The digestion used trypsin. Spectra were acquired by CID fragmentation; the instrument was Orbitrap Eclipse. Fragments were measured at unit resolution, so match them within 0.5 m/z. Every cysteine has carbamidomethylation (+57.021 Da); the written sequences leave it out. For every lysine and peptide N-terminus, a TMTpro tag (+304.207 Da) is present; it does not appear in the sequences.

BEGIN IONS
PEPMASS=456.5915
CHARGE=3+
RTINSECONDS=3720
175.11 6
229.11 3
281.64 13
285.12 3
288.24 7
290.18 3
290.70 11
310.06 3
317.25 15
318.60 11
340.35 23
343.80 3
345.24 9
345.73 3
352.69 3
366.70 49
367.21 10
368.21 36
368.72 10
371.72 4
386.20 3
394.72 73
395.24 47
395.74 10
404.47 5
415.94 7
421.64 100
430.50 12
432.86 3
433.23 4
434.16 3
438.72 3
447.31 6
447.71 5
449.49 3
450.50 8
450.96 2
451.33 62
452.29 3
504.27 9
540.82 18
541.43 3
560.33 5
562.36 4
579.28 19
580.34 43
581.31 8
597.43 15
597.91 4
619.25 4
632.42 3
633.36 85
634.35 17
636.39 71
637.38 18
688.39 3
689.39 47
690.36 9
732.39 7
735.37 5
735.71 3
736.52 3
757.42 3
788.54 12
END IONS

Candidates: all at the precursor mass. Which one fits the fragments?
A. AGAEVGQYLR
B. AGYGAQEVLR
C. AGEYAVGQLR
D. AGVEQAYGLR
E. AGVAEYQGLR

It's A: AGAEVGQYLR. Looking at matched b and y ions, we get 14 for A, 3 for B, 5 for C, 6 for D and 7 for E.

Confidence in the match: 0.99
Peak annotations: 175.11: y1; 288.24: y2; 451.33: y3; 579.28: y4; 636.39: y5; 318.60: y5++; 735.37: y6; 368.21: y6++; 432.86: y7++; 504.27: b3; 633.36: b4; 317.25: b4++; 732.39: b5; 366.70: b5++; 395.24: b6++; 540.82: b8++; 597.43: b9++; 562.36: y4-NH3; 452.29: y3 isotope; 634.35: b4 isotope; 637.38: y5 isotope